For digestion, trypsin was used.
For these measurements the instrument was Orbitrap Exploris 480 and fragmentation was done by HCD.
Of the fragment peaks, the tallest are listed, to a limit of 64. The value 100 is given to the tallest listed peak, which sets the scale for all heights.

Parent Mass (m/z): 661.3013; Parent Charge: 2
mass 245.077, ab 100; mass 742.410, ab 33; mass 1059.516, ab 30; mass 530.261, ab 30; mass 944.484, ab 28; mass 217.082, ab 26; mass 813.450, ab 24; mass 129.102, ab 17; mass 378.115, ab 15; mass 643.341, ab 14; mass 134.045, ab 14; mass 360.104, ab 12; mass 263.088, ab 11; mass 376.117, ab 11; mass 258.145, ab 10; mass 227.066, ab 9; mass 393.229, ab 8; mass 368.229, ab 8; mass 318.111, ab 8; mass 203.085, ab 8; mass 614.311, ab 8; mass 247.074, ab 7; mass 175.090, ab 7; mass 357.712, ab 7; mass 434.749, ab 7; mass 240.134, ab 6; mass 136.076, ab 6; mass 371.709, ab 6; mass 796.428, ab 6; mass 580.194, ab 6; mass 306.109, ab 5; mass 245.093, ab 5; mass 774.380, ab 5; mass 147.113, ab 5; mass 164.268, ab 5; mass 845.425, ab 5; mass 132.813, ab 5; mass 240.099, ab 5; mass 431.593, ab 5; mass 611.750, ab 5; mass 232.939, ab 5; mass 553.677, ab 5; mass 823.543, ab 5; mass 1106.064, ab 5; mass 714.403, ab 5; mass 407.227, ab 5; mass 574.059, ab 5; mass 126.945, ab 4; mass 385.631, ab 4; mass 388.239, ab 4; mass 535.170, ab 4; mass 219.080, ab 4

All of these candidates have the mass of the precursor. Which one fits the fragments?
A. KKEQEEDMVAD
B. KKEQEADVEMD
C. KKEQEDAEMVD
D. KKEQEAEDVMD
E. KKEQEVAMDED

Option E. Counting the matched b and y ions gives 2 for A, 2 for B, 2 for C, 2 for D and 12 for E.

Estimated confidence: confident
Fragment assignments: y1 (134.045) | y2 (263.088) | y3 (378.115) | y5 (580.194) | b5 (643.341) | b6 (742.410) | b6++ (371.709) | b7 (813.450) | b7++ (407.227) | b8 (944.484) | b9 (1059.516) | b9++ (530.261) | y2-H2O (245.077) | y3-H2O (360.104) | b3-H2O (368.229) | b7-NH3 (796.428) | int AM-CO (175.090) | int AM (203.085) | int MD-CO (219.080) | int KE-H2O (240.134) | int MD (247.074) | int KE (258.145) | int AMD (318.111) | int MDE (376.117)